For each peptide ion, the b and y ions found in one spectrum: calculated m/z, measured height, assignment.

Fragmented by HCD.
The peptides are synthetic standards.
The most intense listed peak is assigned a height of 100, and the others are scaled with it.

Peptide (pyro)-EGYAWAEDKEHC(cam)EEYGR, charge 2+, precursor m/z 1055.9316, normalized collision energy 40
169.061 1 b(2)
175.119 23 y(1)
232.140 16 y(2)
332.124 100 b(3)
395.204 49 y(3)
403.161 50 b(4)
524.246 27 y(4)
589.241 41 b(5)
604.262 7 y(9)^2
653.289 20 y(5)
660.278 11 b(6)
661.775 4 y(10)^2
726.296 2 y(11)^2
761.815 5 y(12)^2
813.320 42 y(6)
854.855 2 y(13)^2
950.378 59 y(7)
1079.421 26 y(8)
1161.485 3 b(10)
1207.516 33 y(9)
1322.543 16 y(10)
1451.586 15 y(11)
1522.623 24 y(12)
1708.702 4 y(13)

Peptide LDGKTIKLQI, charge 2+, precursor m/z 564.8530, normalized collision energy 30
132.102 16 y(1)
229.118 27 b(2)
260.160 20 y(2)
286.140 6 b(3)
373.245 8 y(3)
414.235 10 b(4)
422.287 6 y(7)^2
435.276 4 b(8)^2
450.797 75 y(8)^2
499.306 32 b(9)^2
501.340 21 y(4)
508.311 100 y(9)^2
515.282 17 b(5)
614.424 20 y(5)
628.366 21 b(6)
715.471 51 y(6)
756.461 14 b(7)
869.545 21 b(8)
900.588 17 y(8)
997.604 7 b(9)
1015.615 11 y(9)

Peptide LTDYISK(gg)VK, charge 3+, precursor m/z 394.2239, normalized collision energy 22
147.113 8 y(1)
215.139 14 b(2)
246.181 16 y(2)
288.179 8 y(4)^2
330.166 18 b(3)
344.721 2 y(5)^2
426.253 4 y(6)^2
483.766 5 y(7)^2
488.319 19 y(3)
493.229 32 b(4)
534.290 18 y(8)^2
575.351 100 y(4)
606.313 6 b(5)
688.435 22 y(5)
851.499 10 y(6)
966.525 1 y(7)

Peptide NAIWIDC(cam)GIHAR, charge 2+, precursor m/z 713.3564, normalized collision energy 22
186.087 3 b(2)
299.171 9 b(3)
383.215 2 y(3)
485.251 3 b(4)
564.274 5 y(9)^2
598.335 1 b(5)
620.816 6 y(10)^2
713.362 100 b(6)
828.378 5 y(7)
941.462 4 y(8)
1127.542 8 y(9)

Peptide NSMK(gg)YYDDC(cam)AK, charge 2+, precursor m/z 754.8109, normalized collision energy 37
147.113 16 y(1)
202.082 29 b(2)
218.150 17 y(2)
333.123 13 b(3)
378.181 41 y(3)
493.208 45 y(4)
575.261 2 b(4)
588.753 5 y(8)^2
608.234 44 y(5)
654.273 2 y(9)^2
771.298 75 y(6)
934.361 100 y(7)
1176.499 21 y(8)
1307.539 5 y(9)

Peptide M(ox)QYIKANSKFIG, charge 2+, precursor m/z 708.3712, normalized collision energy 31
189.123 16 y(2)
276.101 78 b(2)
336.192 8 y(3)
433.215 4 b(7)^2
439.165 76 b(3)
464.287 7 y(4)
540.779 37 b(9)^2
551.319 4 y(5)
552.249 23 b(4)
570.824 5 y(10)^2
614.313 100 b(10)^2
665.362 3 y(6)
670.855 35 b(11)^2
680.344 4 b(5)
736.399 11 y(7)
751.381 11 b(6)
864.494 26 y(8)
865.424 15 b(7)
977.578 16 y(9)
1080.551 20 b(9)
1140.641 24 y(10)
1227.619 4 b(10)

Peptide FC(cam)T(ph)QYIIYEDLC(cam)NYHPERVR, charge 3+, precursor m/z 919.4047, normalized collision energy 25
175.119 4 y(1)
308.106 29 b(2)
489.120 10 b(3)
617.179 5 b(4)
672.336 13 y(10)^2
729.849 11 y(11)^2
780.242 16 b(5)
794.370 12 y(12)^2
875.902 59 y(13)^2
893.326 6 b(6)
932.444 78 y(14)^2
988.986 100 y(15)^2
1006.410 5 b(7)
1070.518 69 y(16)^2
1134.547 35 y(17)^2
1225.054 21 y(18)^2

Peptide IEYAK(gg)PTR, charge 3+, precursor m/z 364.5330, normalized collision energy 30
175.119 12 y(1)
187.113 5 y(3)^2
243.134 19 b(2)
276.167 6 y(2)
308.182 4 y(4)^2
343.701 3 y(5)^2
373.219 100 y(3)
406.197 5 b(3)
425.233 2 y(6)^2
477.234 9 b(4)
615.357 14 y(4)
686.394 17 y(5)

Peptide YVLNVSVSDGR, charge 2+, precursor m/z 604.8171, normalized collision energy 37
175.119 9 y(1)
232.140 84 y(2)
263.139 66 b(2)
347.167 5 y(3)
376.223 6 b(3)
434.199 17 y(4)
490.266 5 b(4)
533.268 20 y(5)
589.334 2 b(5)
620.300 100 y(6)
719.368 42 y(7)
833.411 61 y(8)
946.495 81 y(9)
1045.564 5 y(10)

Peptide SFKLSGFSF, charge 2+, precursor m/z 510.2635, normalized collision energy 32
166.086 100 y(1)
235.108 19 b(2)
253.118 66 y(2)
363.203 3 b(3)
384.208 2 b(7)^2
400.187 1 y(3)
427.724 2 b(8)^2
476.287 10 b(4)
544.240 2 y(5)
563.319 7 b(5)
620.340 22 b(6)
657.324 1 y(6)
767.409 27 b(7)
785.419 22 y(7)
854.441 9 b(8)
932.488 1 y(8)